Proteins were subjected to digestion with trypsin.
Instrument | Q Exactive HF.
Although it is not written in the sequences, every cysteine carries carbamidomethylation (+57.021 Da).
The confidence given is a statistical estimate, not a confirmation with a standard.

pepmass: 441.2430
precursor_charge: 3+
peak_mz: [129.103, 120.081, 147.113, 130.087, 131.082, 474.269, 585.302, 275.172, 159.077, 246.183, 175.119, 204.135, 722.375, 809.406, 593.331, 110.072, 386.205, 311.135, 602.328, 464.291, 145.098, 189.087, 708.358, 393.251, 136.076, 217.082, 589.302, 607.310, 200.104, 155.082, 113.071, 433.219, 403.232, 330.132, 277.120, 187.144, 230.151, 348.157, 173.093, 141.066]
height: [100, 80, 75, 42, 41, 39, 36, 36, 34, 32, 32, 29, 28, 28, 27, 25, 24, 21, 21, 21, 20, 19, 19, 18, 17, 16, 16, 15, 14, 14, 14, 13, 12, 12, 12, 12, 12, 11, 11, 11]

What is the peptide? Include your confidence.
TKFETLQAQAGK
Probability: 0.99
Also possible: none

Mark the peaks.
120.081 -> F immonium; 129.103 -> y1-H2O; 130.087 -> y1-NH3; 147.113 -> y1; 200.104 -> int(QA); 204.135 -> y2; 230.151 -> b2; 275.172 -> y3; 277.120 -> int(FE); 386.205 -> y4-NH3; 403.232 -> y4; 474.269 -> y5; 585.302 -> y6-NH3; 589.302 -> b5-H2O; 602.328 -> y6; 607.310 -> b5

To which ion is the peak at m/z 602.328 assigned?
The ion y6 accounts for m/z 602.328: the last 6 residues (QAQAGK), charge 1+.

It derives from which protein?
Keratin, type II cytoskeletal 7 (KRT7, P08729), residues 285 to 296.

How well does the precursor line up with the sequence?
A theoretical m/z of 441.2419 puts the error at +2.6 ppm.

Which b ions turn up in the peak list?
b2 and b5.